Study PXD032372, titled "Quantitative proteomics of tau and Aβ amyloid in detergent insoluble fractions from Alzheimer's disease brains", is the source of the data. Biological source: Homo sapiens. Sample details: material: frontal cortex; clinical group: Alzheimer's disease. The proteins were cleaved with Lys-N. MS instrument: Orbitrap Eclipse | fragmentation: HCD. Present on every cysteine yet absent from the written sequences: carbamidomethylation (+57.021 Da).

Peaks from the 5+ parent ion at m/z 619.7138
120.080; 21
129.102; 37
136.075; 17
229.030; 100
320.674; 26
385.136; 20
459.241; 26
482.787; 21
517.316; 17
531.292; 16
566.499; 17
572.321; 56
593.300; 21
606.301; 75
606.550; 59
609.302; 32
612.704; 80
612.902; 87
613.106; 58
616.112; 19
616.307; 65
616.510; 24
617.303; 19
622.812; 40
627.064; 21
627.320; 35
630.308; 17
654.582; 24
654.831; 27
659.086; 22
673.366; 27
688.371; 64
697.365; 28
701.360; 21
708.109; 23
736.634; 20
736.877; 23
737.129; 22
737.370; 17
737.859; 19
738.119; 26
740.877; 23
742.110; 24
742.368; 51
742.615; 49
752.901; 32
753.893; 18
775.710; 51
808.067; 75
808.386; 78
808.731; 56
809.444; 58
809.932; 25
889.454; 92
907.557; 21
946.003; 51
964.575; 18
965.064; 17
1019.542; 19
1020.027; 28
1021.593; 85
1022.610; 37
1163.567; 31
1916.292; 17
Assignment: KCGILTPGDDFLCLEGKEFNRLIRNE (0.90)
Modifications: only the fixed ones | Theoretical neutral mass: 3093.5376 Da | Bonds covered: 11 of 25 | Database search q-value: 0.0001 | From protein: Plasma membrane calcium-transporting ATPase 4 (ATP2B4, P23634) | Neutral mass: 3093.533 Da
Annotation: 120.080 [imm(F)]; 385.136 [internal-PGDD]; 459.241 [b4]; 531.292 [y4]; 572.321 [b5]; 593.300 [y14+++]; 616.112 [parent-H2O^5]; 616.307 [parent-NH3^5]; 616.510 [parent-NH3^5 M+1]; 673.366 [b6]; 688.371 [y11++]; 752.901 [y12++]; 775.710 [y19+++]; 808.067 [y20+++]; 809.444 [y13++]; 889.454 [y14++]; 946.003 [y15++]; 1019.542 [y16++]